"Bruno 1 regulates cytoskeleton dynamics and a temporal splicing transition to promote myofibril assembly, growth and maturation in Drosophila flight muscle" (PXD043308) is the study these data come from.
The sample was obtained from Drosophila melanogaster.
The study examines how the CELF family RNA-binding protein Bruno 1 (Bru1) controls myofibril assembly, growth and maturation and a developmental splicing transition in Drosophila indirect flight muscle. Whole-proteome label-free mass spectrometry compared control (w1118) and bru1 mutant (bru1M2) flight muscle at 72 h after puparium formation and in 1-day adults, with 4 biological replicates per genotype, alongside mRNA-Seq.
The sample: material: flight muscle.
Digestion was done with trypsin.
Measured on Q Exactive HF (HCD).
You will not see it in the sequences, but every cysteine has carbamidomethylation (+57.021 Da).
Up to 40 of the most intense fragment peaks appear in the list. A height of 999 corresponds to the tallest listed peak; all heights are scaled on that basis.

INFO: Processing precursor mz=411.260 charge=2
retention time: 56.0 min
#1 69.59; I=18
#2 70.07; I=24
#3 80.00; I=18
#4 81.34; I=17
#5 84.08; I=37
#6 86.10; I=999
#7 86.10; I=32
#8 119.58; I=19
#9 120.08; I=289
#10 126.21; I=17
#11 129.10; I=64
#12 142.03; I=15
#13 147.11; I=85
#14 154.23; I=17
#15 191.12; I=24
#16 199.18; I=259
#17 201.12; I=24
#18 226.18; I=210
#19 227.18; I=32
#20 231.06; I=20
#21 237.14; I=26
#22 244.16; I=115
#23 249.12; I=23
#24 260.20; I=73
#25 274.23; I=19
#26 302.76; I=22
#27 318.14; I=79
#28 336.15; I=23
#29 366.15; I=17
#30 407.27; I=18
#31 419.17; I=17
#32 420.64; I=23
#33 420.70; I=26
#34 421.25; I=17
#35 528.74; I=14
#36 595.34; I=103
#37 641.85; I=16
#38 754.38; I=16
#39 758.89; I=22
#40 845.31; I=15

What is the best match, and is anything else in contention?
LLTSFLK - 85%; anything else - 15%

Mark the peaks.
Imm-K-NH3 (84.08); Imm-L/I (86.10); Imm-F (120.08); y1-H2O (129.10); y1 (147.11); a2 (199.18); b2 (227.18); y2 (260.20); internal-TSF-H2O (318.14); internal-TSF (336.15); y3 (407.27); y5 (595.34)

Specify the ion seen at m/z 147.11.
m/z 147.11 is due to y1, that is, the last residue (K), charge 1+.

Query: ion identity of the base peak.
The m/z 86.10 peak is Imm-L/I, meaning the immonium ion of leucine or isoleucine.